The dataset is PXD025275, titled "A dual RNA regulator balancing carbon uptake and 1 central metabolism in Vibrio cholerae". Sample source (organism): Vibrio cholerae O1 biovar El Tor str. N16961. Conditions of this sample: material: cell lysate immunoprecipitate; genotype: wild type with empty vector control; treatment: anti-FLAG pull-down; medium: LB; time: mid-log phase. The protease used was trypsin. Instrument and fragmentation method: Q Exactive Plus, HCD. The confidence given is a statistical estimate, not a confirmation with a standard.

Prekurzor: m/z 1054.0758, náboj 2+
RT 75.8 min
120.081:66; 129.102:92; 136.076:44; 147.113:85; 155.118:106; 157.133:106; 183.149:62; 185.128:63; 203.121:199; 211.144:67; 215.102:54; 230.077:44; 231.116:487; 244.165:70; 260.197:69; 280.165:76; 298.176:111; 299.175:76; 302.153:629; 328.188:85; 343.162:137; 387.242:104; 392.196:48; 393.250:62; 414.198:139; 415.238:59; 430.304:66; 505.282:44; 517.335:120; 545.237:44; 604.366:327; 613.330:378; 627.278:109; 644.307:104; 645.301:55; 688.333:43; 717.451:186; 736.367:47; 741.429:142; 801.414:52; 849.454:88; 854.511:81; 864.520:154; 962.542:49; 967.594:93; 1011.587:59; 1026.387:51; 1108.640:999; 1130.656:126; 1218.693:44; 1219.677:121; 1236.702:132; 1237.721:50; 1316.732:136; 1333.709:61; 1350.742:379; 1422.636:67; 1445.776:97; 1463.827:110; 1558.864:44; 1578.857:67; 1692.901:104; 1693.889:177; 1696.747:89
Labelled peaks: 147.113 = y1, 260.197 = y2, 430.304 = y4, 517.335 = y5, 604.366 = y6, 717.451 = y7, 864.520 = y8, 1011.587 = y9, 1108.640 = y10, 1236.702 = y11, 1350.742 = y12, 1463.827 = y13, 1578.857 = y14, 1692.901 = y15, 231.116 = b2, 302.153 = b3, 415.238 = b4, 644.307 = b6, 129.102 = y1-H2O, 1218.693 = y11-H2O, 1219.677 = y11-NH3, 1333.709 = y12-NH3, 627.278 = b6-NH3, 203.121 = a2, 387.242 = a4, 157.133 = int(AI-CO), 185.128 = int(AI), 230.077 = int(ND), 343.162 = int(IND), 392.196 = int(PFF), 414.198 = int(AIND), 505.282 = int(PFFL), 120.081 = Imm-F
Candidate peptides:
1. VMAINDINQPFFLSSGLIK (prob. 90%)
Elemental formula: C97H155N23O27S | Theoretical neutral mass: 2106.1183 Da | Precursor error: +8.9 ppm | Cleavages seen: 16 of 18 | Protein: Ribosomal protein S6 modification protein-related protein (VC_2333, Q9KPN3) | Location: 74-92 | Protein's organism: Vibrio cholerae | Precursor neutral mass: 2106.137 Da | Stretches of unproven order: V1-M2, G16-L17